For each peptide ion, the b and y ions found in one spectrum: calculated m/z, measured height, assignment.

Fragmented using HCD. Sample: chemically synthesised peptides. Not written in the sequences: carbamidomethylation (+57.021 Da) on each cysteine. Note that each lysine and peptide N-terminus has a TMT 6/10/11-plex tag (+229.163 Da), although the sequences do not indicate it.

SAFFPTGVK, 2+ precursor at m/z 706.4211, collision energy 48
[317.202, 0.71] (b1+);
[376.276, 0.43] (y1+);
[388.239, 1.00] (b2+);
[475.344, 0.06] (y2+);
[532.366, 0.17] (y3+);
[535.308, 0.57] (b3+);
[633.413, 0.08] (y4+);
[682.376, 0.14] (b4+);
[730.466, 0.18] (y5+);
[877.534, 0.03] (y6+);
[880.477, 0.01] (b6+);
[937.498, 0.01] (b7+)

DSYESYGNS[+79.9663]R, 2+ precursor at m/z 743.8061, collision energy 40
[175.119, 0.46] (y1+);
[345.197, 1.00] (b1+);
[432.229, 0.55] (b2+);
[595.292, 0.46] (b3+);
[724.335, 0.96] (b4+);
[811.367, 0.73] (b5+);
[974.430, 0.21] (b6+);
[1031.452, 0.26] (b7+);
[1145.495, 0.14] (b8+)

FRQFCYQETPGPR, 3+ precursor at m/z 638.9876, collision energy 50
[165.100, 0.19] (y3++);
[175.119, 1.00] (y1+);
[213.627, 0.05] (y4++);
[267.173, 0.29] (b2++);
[272.172, 0.23] (y2+);
[329.193, 0.23] (y3+);
[331.203, 0.10] (b3++);
[377.239, 0.47] (b1+);
[404.737, 0.08] (b4++);
[426.246, 0.83] (y4+);
[484.752, 0.27] (b5++);
[527.294, 0.25] (y5+);
[533.340, 0.64] (b2+);
[566.284, 0.13] (b6++);
[630.313, 0.21] (b7++);
[656.336, 0.12] (y6+);
[661.398, 0.04] (b3+);
[694.835, 0.05] (b8++);
[784.395, 0.16] (y7+);
[808.467, 0.06] (b4+);
[947.458, 0.16] (y8+);
[968.497, 0.05] (b5+);
[1107.489, 0.04] (y9+);
[1131.561, 0.08] (b6+)

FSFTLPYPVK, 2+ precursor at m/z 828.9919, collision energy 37
[376.276, 0.47] (y1+);
[377.239, 0.22] (b1+);
[464.271, 0.23] (b2+);
[475.344, 0.04] (y2+);
[572.397, 1.00] (y3+);
[611.339, 0.24] (b3+);
[712.387, 0.64] (b4+);
[735.460, 0.13] (y4+);
[825.471, 0.48] (b5+);
[832.513, 0.72] (y5+);
[922.524, 0.04] (b6+);
[945.597, 0.08] (y6+);
[1046.645, 0.05] (y7+);
[1085.587, 0.12] (b7+);
[1193.713, 0.02] (y8+);
[1280.745, 0.04] (y9+);
[1281.708, 0.03] (b9+)

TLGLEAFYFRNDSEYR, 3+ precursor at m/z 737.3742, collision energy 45
[175.119, 0.87] (y1+);
[331.218, 0.46] (b1+);
[338.182, 1.00] (y2+);
[444.302, 0.26] (b2+);
[467.225, 0.05] (y3+);
[501.323, 0.87] (b3+);
[554.257, 0.56] (y4+);
[614.407, 0.57] (b4+);
[669.284, 0.08] (y5+);
[734.336, 0.04] (y11++);
[743.450, 0.82] (b5+);
[783.327, 0.15] (y6+);
[814.487, 0.43] (b6+);
[828.933, 0.09] (b12++);
[961.556, 0.13] (b7+);
[1124.619, 0.04] (b8+)

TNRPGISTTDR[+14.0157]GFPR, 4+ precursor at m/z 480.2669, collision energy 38
[136.589, 0.02] (y2++);
[175.119, 0.26] (y1+);
[210.124, 0.01] (y3++);
[272.172, 0.28] (y2+);
[301.185, 0.49] (b3++);
[323.693, 0.95] (y5++);
[331.218, 0.20] (b1+);
[378.222, 0.09] (b5++);
[381.206, 0.05] (y6++);
[419.240, 0.08] (y3+);
[431.730, 0.09] (y7++);
[434.764, 0.13] (b6++);
[439.902, 0.13] (y12+++);
[445.261, 0.24] (b2+);
[476.262, 0.51] (y4+);
[478.280, 0.20] (b7++);
[481.602, 0.15] (b11+++);
[482.254, 0.17] (y8++);
[500.609, 0.06] (b12+++);
[525.770, 0.71] (y9++);
[528.804, 0.17] (b8++);
[529.950, 0.10] (y14+++);
[549.632, 0.14] (b13+++);
[579.327, 0.11] (b9++);
[581.983, 0.12] (b14+++);
[582.312, 0.31] (y10++);
[601.362, 0.07] (b3+);
[610.823, 0.49] (y11++);
[636.841, 0.47] (b10++);
[646.378, 0.05] (y5+);
[659.349, 1.00] (y12++);
[794.421, 0.02] (y14++)

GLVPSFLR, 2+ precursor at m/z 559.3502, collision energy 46
[175.119, 0.70] (y1+);
[287.192, 0.35] (b1+);
[288.203, 0.08] (y2+);
[400.276, 0.87] (b2+);
[435.271, 0.05] (y3+);
[499.344, 1.00] (b3+);
[522.303, 0.03] (y4+);
[596.397, 0.04] (b4+);
[619.356, 0.22] (y5+);
[683.429, 0.28] (b5+);
[718.425, 0.06] (y6+);
[830.497, 0.04] (b6+);
[831.509, 0.04] (y7+)

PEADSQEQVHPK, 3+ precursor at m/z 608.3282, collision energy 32
[305.697, 0.14] (y3++);
[355.232, 0.03] (y4++);
[376.276, 0.11] (y1+);
[456.266, 0.04] (b2+);
[473.328, 1.00] (y2+);
[483.782, 0.02] (y6++);
[527.303, 0.03] (b3+);
[591.327, 0.07] (y8++);
[610.387, 0.19] (y3+);
[642.330, 0.15] (b4+);
[675.828, 0.25] (b10++);
[684.359, 0.02] (y10++);
[709.456, 0.06] (y4+);
[729.362, 0.06] (b5+);
[857.420, 0.16] (b6+);
[986.463, 0.17] (b7+);
[1114.521, 0.27] (b8+);
[1213.590, 0.34] (b9+)

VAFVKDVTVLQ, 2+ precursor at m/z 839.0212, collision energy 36
[147.076, 0.18] (y1+);
[260.160, 0.12] (y2+);
[329.239, 0.28] (b1+);
[400.276, 0.21] (b2+);
[502.339, 0.06] (b5++);
[547.344, 0.17] (b3+);
[559.345, 0.02] (y5+);
[559.852, 0.91] (b6++);
[609.387, 0.37] (b7++);
[646.413, 0.22] (b4+);
[659.910, 1.00] (b8++);
[709.445, 0.55] (b9++);
[765.987, 0.28] (b10++);
[1031.630, 0.05] (y7+);
[1118.697, 0.09] (b6+);
[1217.766, 0.03] (b7+);
[1277.767, 0.03] (y9+);
[1318.813, 0.02] (b8+);
[1348.804, 0.05] (y10+)